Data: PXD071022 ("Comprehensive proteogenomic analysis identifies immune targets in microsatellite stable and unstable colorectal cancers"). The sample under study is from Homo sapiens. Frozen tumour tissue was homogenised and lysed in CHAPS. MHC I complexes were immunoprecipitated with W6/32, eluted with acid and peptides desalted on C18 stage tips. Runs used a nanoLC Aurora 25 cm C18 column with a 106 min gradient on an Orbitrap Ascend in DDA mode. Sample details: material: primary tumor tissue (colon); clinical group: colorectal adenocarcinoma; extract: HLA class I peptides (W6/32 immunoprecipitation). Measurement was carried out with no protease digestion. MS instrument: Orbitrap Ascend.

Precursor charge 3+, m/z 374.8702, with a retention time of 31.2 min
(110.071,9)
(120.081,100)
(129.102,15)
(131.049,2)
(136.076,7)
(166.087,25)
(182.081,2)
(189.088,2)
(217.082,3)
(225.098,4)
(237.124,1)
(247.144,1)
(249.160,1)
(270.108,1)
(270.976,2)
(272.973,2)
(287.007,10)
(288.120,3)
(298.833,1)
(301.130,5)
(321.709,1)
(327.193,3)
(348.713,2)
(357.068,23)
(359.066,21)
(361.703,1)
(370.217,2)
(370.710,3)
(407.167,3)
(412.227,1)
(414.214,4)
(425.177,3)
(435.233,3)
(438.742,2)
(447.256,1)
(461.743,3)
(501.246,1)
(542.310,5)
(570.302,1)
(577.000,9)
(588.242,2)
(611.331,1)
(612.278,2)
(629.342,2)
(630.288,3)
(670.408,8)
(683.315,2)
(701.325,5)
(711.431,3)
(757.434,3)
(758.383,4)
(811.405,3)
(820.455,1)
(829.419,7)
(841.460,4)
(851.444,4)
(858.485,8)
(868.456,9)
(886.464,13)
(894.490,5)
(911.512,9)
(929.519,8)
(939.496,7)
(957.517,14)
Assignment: KKLYHSEAF
ID confidence: 99%
Close rivals: none
Calculated monoisotopic mass: 1121.5869 Da
Mass error: +1.6 ppm
Backbone bonds with an ion: 5 of 8
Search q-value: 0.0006
Protein's organism: Homo sapiens
Observed mass: 1121.589 Da
Stretches of unproven order: L3-H5
Identified fragments: 110.071 -> imm. H | 120.081 -> imm. F | 129.102 -> b2++ | 136.076 -> imm. Y | 166.087 -> y1 | 189.088 -> int SE-CO | 217.082 -> int SE | 225.098 -> int HS | 237.124 -> y2 | 270.108 -> int SEA-H2O | 288.120 -> int SEA | 301.130 -> int YH | 327.193 -> b5-NH3++ | 370.217 -> b6-H2O++ | 370.710 -> b6-NH3++ | 414.214 -> int LYH | 425.177 -> int HSEA | 435.233 -> b7-NH3++ | 501.246 -> int LYHS | 542.310 -> int KLYH | 670.408 -> b5 | 757.434 -> b6 | 929.519 -> a8 | 957.517 -> b8